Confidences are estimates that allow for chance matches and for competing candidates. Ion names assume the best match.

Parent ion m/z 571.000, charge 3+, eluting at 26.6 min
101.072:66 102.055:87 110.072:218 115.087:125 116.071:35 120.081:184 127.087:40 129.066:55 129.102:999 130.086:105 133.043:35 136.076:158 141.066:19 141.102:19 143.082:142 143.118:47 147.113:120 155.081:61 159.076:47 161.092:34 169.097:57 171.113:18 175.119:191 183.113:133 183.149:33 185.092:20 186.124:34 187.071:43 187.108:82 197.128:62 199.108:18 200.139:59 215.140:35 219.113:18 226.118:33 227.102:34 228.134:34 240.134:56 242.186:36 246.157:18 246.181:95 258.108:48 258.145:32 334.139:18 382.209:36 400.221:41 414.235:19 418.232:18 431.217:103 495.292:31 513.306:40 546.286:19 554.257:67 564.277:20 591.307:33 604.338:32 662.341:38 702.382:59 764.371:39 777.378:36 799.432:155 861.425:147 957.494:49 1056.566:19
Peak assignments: imm. Q at 101.07, y1-H2O at 129.10, y1-NH3 at 130.09, b3-H2O²⁺ at 141.10, y1 at 147.11, b4-NH3²⁺ at 199.11, b2 at 242.19, y2 at 246.18, y8²⁺ at 400.22, b4 at 414.24, y4 at 418.23, y5 at 546.29, y7 at 702.38, y8 at 799.43, y10 at 957.49, y11 at 1056.57
Peptide candidates:
- LKGDIKVSAPGVQGDVK (confidence 90%)
Mods: none | Calculated monoisotopic mass: 1709.9676 Da | Intensity explained: 38% | Backbone bonds with an ion: 10 of 16 | Measured neutral mass: 1709.978 Da | Residues whose order the peaks leave open: L1-K2, G3-D4, I5-K6, S8-A9, G11-V12, G14-D15

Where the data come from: The origin of the sample is Homo sapiens. Sample conditions: material: primary fibroblasts; treatment: interleukin 1-beta; extract: cytoplasmic fraction; method: Q Exactive, data-dependent, label-free. Proteolytic enzyme: trypsin. Tandem mass spectra were obtained by HCD.